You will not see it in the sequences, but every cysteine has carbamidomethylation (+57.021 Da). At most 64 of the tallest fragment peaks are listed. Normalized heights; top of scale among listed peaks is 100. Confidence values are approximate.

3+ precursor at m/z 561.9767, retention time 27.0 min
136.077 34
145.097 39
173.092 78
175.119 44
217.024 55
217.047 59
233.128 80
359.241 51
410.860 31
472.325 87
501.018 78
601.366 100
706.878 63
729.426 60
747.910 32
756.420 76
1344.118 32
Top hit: ATVVRDGQQQEILAR
Estimated probability: 99%
Mods: none
Calculated mass: 1682.9064 Da
Precursor error: +1.1 ppm
Backbone bonds with an ion: 7 of 14
Protein's organism: Aspergillus fumigatus
Neutral mass: 1682.908 Da
Order not shown by the fragments: A1-T2, V4-Q9, L13-A14
Matched peaks: a2 (145.097) | b2 (173.092) | y1 (175.119) | y3 (359.241) | y4 (472.325) | y5 (601.366) | y12++ (706.878) | y6 (729.426) | y13-NH3++ (747.910) | y13++ (756.420)

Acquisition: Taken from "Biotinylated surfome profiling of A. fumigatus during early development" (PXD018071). The sample originates from Aspergillus fumigatus CEA10. The sample: strain: CEA10; extract: SDS buffer extract. For digestion, trypsin was used. The peptides were measured on Q Exactive HF.